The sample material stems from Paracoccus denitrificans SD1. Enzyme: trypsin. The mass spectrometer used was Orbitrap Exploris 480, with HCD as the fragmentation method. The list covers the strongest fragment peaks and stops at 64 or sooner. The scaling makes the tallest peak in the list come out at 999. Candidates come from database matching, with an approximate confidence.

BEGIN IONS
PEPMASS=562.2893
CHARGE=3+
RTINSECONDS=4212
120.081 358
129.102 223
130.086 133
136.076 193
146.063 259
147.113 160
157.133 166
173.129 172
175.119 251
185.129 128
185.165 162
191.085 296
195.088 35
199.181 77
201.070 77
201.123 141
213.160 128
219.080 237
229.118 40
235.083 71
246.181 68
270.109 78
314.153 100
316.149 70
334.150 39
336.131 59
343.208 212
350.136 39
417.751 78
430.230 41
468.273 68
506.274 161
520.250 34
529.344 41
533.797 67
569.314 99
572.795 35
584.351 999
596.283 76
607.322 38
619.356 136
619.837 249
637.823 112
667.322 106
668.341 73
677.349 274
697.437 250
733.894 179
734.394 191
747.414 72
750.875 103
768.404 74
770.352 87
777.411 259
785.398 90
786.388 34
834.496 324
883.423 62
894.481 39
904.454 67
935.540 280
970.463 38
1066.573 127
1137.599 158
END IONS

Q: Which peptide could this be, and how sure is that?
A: MSLDTAMTHLPALQR
Reliability: 0.99
Other contenders: n/a

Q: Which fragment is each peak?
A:
mz,ion
157.133,internal AL-CO
173.129,internal SL-CO
175.119,y1
185.129,internal AL
191.085,a2
201.070,b2-H2O
201.123,internal SL
219.080,b2
229.118,internal LD
314.153,b3-H2O
316.149,internal SLD
417.751,y7²⁺
468.273,y8²⁺
533.797,y9²⁺
569.314,y10²⁺
584.351,y5
619.837,y11²⁺
668.341,y12-H2O²⁺
677.349,y12²⁺
697.437,y6
733.894,y13²⁺
734.394,y13²⁺+i
768.404,y14-H2O²⁺
777.411,y14²⁺
834.496,y7
935.540,y8
1066.573,y9

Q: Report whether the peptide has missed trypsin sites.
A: None were missed.